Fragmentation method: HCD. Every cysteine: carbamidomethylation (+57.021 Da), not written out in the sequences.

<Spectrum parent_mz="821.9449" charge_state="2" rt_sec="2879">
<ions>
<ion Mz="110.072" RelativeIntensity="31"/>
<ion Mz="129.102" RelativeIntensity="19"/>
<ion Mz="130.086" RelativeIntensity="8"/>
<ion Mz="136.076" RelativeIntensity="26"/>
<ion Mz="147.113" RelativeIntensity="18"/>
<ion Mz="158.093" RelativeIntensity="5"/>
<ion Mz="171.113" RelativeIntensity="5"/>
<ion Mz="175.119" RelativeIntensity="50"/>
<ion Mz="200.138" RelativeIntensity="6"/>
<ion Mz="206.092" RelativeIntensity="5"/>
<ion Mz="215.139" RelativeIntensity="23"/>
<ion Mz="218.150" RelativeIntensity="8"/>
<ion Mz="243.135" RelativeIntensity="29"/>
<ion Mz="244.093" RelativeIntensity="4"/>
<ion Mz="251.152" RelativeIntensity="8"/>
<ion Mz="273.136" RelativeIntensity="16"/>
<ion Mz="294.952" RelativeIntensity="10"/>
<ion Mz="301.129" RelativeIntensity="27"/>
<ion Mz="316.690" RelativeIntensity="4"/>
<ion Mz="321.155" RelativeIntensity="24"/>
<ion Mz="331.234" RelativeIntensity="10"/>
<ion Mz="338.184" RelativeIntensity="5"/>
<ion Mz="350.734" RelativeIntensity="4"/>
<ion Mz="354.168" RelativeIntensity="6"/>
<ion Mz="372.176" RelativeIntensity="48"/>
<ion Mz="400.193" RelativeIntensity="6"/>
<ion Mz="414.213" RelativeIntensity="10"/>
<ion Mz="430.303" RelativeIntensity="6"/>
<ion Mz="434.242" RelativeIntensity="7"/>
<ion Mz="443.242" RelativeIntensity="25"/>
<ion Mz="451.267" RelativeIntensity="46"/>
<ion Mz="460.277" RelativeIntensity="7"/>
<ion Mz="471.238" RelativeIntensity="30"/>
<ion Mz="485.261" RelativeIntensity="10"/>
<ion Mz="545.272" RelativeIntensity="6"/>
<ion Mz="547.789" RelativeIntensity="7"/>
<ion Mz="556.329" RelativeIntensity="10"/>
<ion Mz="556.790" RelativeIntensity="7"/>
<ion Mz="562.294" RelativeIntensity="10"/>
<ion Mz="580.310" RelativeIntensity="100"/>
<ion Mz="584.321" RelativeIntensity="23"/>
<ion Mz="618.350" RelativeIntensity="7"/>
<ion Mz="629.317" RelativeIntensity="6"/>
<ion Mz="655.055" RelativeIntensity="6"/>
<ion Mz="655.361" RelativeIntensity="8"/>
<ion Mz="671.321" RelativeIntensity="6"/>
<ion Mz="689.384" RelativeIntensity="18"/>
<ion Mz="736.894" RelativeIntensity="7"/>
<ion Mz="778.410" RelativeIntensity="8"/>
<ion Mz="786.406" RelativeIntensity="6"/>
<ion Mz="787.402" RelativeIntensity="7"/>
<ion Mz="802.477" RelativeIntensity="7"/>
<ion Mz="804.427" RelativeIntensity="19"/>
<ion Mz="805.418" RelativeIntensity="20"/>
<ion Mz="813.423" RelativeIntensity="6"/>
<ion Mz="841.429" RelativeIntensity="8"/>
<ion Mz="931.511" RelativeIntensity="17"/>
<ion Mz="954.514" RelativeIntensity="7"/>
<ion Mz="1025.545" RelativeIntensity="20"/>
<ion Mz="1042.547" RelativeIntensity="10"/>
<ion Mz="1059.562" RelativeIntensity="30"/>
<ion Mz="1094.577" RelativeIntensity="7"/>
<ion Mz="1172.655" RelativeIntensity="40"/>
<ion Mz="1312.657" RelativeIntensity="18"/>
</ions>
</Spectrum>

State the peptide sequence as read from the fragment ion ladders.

The precursor sits at m/z 821.9449 with charge 2+, so the neutral mass is 1641.875 Da.

y-ion ladder, read starting at the C-terminus, from H2O plus a proton (19.018):
y1 147.113: +128.095 = K
y2 218.150: +71.037 = A
y3 331.234: +113.084 = L/I
y4 460.277: +129.043 = E
y6 618.350: +158.073 = tentatively A + S, or G + T, order unknown
y7 689.384: +71.034 = A
y8 802.477: +113.093 = L/I
y9 931.511: +129.034 = E
y10 1059.562: +128.051 = Q
y11 1172.655: +113.093 = L/I
Subtract the last y ion from the whole peptide (MH+): 470.23 = a gap, not read here

The b-ion series, read from the N-terminus, with a start of 1.007 (one proton):
b2 171.113: +170.106 = tentatively A + V, or G + L/I, order unknown
b4 471.238: +300.125 = tentatively H + Y, or N + W, order unknown
b5 584.321: +113.083 = L/I
b7 841.429: +257.108 = tentatively A + W, or E + Q, order unknown
b8 954.514: +113.085 = L/I
b9 1025.545: +71.031 = A
b ion 1312.657: +287.112 = tentatively T + W, order unknown
From the final b ion to the whole peptide (MH+ minus water): 312.21 = a gap consistent with R + R

From these steps alone: [170.106 Da][300.125 Da]LQELA[158.073 Da]ELAK. Each L may be isoleucine.

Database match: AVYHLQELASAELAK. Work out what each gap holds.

Gap 170.106 -> AV (170.106)
Gap 300.125 -> YH (300.122)
Gap 158.073 -> SA (158.069)
Peptide mass: 1641.873 Da (calculated).

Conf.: 99%
Peak assignments: {"Imm-H": 110.07, "y(1)-H2O": 129.10, "y(1)-NH3": 130.09, "Imm-Y": 136.08, "y(1)": 147.11, "b(2)": 171.11, "y(2)-H2O": 200.14, "int EL-CO": 215.14, "y(2)": 218.15, "int EL": 243.14, "int HL": 251.15, "int YH-CO": 273.14, "int YH": 301.13, "y(3)": 331.23, "int YHL": 414.21, "a(4)": 443.24, "y(4)": 460.28, "b(4)": 471.24, "b(10)-H2O 2+": 547.79, "a(5)": 556.33, "b(10) 2+": 556.79, "b(5)": 584.32, "y(6)": 618.35, "y(12) 2+": 655.36, "y(7)": 689.38, "y(13) 2+": 736.89, "y(8)": 802.48, "p-NH3 2+": 813.42, "b(7)": 841.43, "y(9)": 931.51, "b(8)": 954.51, "b(9)": 1025.55, "y(10)-NH3": 1042.55, "y(10)": 1059.56, "b(10)-H2O": 1094.58, "y(11)": 1172.66, "b(12)": 1312.66}